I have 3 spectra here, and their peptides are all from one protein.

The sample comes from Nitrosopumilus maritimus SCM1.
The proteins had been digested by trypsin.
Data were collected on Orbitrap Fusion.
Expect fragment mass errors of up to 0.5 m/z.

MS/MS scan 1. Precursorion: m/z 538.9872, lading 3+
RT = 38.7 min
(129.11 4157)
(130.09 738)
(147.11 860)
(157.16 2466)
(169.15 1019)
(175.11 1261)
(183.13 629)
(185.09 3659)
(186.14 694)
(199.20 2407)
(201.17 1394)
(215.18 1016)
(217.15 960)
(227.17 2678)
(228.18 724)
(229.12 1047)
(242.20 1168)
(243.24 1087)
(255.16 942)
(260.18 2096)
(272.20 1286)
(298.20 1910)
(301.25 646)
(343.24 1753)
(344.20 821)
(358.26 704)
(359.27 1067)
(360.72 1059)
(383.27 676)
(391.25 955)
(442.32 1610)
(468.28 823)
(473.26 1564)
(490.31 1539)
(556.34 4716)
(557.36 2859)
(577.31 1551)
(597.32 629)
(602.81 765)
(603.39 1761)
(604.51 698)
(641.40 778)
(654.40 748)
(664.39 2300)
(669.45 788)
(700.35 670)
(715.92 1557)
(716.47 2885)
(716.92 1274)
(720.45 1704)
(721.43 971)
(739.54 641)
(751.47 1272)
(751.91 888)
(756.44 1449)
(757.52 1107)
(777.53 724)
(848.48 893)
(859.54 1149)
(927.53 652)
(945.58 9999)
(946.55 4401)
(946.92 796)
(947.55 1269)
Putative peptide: LALLMKPALSSMALR
Confidence in the match: 0.99
Marked peaks: 157.16: a2+ or y1-H2O+, 175.11: y1+, 185.09: b2+, 298.20: b3+, 359.27: y3+, 383.27: a4+, 473.26: y9++ or y4-NH3+, 490.31: y4+, 577.31: y5+, 602.81: y11++, 664.39: y6+, 715.92: y13++, 751.47: y14++, 777.53: y7+, 848.48: y8+, 927.53: y9-H2O+, 945.58: y9+, 946.55: y9+ isotope

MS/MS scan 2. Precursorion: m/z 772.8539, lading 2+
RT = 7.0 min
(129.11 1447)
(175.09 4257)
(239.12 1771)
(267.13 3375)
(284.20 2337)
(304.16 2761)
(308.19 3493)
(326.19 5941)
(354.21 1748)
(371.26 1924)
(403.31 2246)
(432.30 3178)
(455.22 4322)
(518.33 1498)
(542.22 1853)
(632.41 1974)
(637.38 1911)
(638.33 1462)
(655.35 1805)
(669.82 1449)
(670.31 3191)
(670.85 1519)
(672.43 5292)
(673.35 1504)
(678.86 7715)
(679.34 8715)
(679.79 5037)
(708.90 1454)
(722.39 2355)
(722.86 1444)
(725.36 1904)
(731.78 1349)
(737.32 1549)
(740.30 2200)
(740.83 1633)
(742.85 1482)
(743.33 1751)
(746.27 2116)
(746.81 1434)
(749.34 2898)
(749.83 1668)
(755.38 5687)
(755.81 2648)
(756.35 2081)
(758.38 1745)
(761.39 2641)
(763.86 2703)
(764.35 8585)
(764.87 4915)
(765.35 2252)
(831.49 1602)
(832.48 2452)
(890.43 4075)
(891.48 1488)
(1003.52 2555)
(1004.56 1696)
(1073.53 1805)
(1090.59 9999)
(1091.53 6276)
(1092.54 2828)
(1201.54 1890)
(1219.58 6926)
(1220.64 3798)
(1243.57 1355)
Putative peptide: TSHESIEEFNSHK
Confidence in the match: 0.99
Marked peaks: 129.11: y1-H2O+, 267.13: y2-NH3+, 284.20: y2+, 308.19: b3-H2O+, 326.19: b3+, 354.21: y3-NH3+, 371.26: y3+, 455.22: b4+, 542.22: b5+, 632.41: y5+, 637.38: b6-H2O+, 655.35: b6+, 678.86: y11++, 722.39: y12++, 743.33: y6-H2O+, 761.39: y6+, 763.86: p-H2O++, 890.43: y7+, 891.48: y7+ isotope, 1003.52: y8+, 1004.56: y8+ isotope, 1073.53: y9-NH3+, 1090.59: y9+, 1091.53: y9+ isotope, 1201.54: y10-H2O+, 1219.58: y10+, 1220.64: y10+ isotope, 1243.57: b11-H2O+

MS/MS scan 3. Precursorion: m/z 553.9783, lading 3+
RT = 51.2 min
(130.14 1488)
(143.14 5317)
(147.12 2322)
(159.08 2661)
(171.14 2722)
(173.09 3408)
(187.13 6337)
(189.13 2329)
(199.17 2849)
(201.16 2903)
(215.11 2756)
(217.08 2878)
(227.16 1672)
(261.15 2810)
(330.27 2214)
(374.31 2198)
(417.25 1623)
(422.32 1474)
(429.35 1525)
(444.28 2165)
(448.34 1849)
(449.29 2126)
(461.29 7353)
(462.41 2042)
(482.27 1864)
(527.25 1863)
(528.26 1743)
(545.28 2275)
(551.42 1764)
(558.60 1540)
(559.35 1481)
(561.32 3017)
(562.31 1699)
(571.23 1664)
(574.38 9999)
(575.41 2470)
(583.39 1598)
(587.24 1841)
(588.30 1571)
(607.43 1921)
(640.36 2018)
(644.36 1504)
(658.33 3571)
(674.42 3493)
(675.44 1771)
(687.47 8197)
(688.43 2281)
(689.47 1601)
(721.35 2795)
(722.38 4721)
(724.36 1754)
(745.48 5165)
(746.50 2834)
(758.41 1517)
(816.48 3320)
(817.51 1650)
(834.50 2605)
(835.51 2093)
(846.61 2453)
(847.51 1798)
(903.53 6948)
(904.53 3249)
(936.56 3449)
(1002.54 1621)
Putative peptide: ITDVSAAVSEIISLGGK
Confidence in the match: 0.99
Marked peaks: 147.12: y1+, 187.13: a2+, 215.11: b2+, 261.15: y3+, 374.31: y4+, 429.35: b4+, 444.28: y5-NH3+, 461.29: y5+, 462.41: y5+ isotope, 574.38: y6+, 575.41: y6+ isotope, 587.24: b6+, 640.36: b7-H2O+, 658.33: b7+, 687.47: y7+, 688.43: y7+ isotope, 816.48: y8+, 817.51: y8+ isotope, 903.53: y9+, 904.53: y9+ isotope, 1002.54: y10+

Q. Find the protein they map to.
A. Regulatory protein ArsR (Nmar_1628, A9A646).

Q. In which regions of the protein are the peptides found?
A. TSHESIEEFNSHK (147-159), ITDVSAAVSEIISLGGK (430-446), LALLMKPALSSMALR (499-513).

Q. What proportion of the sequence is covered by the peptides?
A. 6%, that is 45 of 723 residues.